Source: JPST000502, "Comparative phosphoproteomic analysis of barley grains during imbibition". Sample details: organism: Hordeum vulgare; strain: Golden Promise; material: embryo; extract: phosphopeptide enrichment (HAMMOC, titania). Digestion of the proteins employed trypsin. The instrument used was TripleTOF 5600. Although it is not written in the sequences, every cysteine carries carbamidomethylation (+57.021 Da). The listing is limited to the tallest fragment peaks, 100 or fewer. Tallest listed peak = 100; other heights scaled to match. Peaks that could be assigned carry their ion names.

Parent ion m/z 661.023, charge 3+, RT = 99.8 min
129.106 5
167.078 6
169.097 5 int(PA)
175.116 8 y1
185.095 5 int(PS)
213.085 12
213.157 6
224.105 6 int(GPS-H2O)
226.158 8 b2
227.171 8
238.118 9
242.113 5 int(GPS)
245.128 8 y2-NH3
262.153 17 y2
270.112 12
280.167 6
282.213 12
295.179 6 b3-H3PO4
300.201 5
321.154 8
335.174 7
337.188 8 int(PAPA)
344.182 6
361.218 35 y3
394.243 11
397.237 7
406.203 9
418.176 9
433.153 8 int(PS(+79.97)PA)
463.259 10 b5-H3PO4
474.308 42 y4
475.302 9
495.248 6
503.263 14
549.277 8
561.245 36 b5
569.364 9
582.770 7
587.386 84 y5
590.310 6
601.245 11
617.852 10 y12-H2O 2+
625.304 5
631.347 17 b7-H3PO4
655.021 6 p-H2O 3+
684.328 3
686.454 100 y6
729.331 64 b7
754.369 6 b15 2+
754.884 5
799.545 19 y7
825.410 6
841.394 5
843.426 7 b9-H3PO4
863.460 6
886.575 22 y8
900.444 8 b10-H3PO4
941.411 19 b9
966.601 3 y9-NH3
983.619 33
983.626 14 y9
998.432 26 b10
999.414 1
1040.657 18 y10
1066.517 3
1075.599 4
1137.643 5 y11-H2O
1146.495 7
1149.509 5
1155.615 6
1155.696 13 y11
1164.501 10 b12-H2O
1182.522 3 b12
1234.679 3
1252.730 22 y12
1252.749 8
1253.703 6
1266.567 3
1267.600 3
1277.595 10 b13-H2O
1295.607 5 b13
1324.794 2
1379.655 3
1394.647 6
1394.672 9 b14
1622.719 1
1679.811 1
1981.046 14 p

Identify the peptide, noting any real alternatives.
KPS(+79.97)PAPAPDGPSLVLLVSR 99%

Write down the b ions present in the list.
b2, b5, b7, b9, b10, b12, b13, b14 and b15.

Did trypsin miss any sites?
Zero.